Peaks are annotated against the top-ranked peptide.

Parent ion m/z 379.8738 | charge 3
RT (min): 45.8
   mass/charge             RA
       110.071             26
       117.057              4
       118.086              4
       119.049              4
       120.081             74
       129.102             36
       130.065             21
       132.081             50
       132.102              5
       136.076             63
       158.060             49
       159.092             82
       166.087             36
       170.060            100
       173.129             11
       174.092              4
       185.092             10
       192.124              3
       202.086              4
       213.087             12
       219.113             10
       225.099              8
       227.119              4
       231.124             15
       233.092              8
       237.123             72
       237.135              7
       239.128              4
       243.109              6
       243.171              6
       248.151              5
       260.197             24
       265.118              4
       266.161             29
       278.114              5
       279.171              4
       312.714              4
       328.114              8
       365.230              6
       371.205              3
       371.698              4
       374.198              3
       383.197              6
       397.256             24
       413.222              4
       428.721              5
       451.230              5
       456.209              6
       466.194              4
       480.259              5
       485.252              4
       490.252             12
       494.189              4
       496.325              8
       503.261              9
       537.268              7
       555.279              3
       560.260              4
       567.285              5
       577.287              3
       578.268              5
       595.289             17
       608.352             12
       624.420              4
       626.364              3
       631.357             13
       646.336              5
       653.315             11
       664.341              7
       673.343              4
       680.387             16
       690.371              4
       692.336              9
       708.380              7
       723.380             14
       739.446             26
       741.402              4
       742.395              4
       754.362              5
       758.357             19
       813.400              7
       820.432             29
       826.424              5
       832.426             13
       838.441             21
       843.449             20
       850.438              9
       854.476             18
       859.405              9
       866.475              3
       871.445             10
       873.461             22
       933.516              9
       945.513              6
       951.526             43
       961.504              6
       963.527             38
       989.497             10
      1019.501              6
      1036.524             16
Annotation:
132.102 → y(1)
260.197 → y(2)
397.256 → y(3)
496.325 → y(4)
624.420 → y(5)
312.714 → y(5)^2
739.446 → y(6)
854.476 → y(7)
951.526 → y(8)
243.171 → y(2)-NH3
933.516 → y(8)-H2O
374.198 → parent-NH3^3
328.114 → int(PDD)
365.230 → int(KVH)
456.209 → int(PDDK)
480.259 → int(DKVH)
555.279 → int(PDDKV)
692.336 → int(PDDKVH)
110.071 → immonium H
159.092 → immonium W
First choice: WPDDKVHKL
Estimated probability: 99%
PTMs: none; Chemical formula: C53H80N14O14; Calculated monoisotopic mass: 1136.5978 Da; Mass error: +1.5 ppm; Share of listed intensity explained: 22%; Bond coverage: 8 of 8; Taxon: Homo sapiens
Likely interfering peptide: TYNQKHSLF, charge 3, m/z 379.86; its peaks: y(1) 166.087, b(2) 265.118, y(2) 279.171, y(4) 503.261, y(5) 631.357, b(7) 859.405, y(7) 873.461, y(8) 1036.524

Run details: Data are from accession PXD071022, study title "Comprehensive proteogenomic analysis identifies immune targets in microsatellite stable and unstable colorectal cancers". In terms of species, the sample is from Homo sapiens. Experimental condition: material: primary tumor tissue (large intestine); clinical group: colorectal adenocarcinoma; extract: HLA class I peptides (W6/32 immunoprecipitation). Data were acquired on peptides that had not been treated with a protease. These spectra were measured on Orbitrap Ascend.